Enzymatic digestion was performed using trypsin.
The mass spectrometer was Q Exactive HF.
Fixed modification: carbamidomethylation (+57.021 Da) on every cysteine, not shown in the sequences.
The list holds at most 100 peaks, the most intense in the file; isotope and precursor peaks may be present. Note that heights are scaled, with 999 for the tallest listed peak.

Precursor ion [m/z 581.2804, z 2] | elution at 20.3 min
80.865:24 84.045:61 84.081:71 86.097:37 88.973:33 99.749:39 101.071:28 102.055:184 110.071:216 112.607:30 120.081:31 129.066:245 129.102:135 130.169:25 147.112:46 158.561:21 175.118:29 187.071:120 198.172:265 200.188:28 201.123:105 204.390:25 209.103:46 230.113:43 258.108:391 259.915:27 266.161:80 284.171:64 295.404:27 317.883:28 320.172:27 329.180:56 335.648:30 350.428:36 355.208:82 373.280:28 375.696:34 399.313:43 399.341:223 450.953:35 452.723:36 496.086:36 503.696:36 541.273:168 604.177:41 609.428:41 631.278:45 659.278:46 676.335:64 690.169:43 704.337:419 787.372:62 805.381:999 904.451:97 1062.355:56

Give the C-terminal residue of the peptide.
K, lysine.

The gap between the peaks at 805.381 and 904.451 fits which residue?
Spacing 99.070 -> valine (V), residue mass 99.068.

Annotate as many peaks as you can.
805.381 y7 | 704.337 y6 | 258.108 b3 | 129.066 b2 | 110.071 immonium H | 102.055 immonium E | 541.273 y5 | 129.102 y1-H2O | 187.071 internal GE | 201.123 internal VT | 904.451 y8 | 355.208 y3 | 266.161 y2-H2O | 84.081 immonium K-NH3 | 284.171 y2 | 787.372 y7-H2O | 84.045 immonium E-H2O | 209.103 internal AH | 147.112 y1 | 230.113 a3 | 452.723 y8++ | 101.071 a2

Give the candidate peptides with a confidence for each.
AGEVTYADAHK
Confidence: 99%

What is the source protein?
Putative arginine/serine-rich splicing factor (A0A3Q0KEI3), residues 131 to 141 (shared; other genes: 1).

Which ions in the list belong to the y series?
y1, y2, y3, y5, y6, y7 and y8.

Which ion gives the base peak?
The ion at m/z 805.381 is y7, corresponding to the last 7 residues (TYADAHK), charge 1+.